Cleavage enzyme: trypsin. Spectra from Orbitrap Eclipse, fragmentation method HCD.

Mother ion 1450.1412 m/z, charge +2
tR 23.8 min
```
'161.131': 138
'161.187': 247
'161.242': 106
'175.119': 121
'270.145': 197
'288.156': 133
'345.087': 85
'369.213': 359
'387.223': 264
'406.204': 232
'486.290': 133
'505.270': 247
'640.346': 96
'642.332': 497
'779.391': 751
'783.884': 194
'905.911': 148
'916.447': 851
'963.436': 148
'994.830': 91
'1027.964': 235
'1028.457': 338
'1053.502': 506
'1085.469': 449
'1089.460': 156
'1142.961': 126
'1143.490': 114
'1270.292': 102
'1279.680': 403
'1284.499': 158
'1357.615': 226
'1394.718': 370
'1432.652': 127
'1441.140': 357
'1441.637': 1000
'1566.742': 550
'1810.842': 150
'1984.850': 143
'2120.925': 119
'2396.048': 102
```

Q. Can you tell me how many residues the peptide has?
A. The peptide is 26 residues long.

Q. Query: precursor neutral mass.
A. It is 2898.268 Da, since (m/z − 1.00728) × 2 gives that value.

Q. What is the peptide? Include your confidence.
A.
#1 SVTVVEDDEDEDGDDLLHHHHVSGSR (confidence 0.99)

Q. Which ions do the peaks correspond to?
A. 175.119 = y1, 270.145 = b3-H2O, 288.156 = b3, 369.213 = b4-H2O, 387.223 = b4, 406.204 = y4, 486.290 = b5, 505.270 = y5, 642.332 = y6, 779.391 = y7, 783.884 = y14^2, 905.911 = y16^2, 916.447 = y8, 963.436 = y17^2, 1027.964 = y18^2, 1028.457 = y18^2+i, 1053.502 = y9, 1085.469 = y19^2, 1089.460 = b10, 1142.961 = y20^2, 1279.680 = y11, 1394.718 = y12, 1441.140 = precursor-H2O^2, 1441.637 = precursor-NH3^2, 1566.742 = y14, 1810.842 = y16, 2120.925 = b19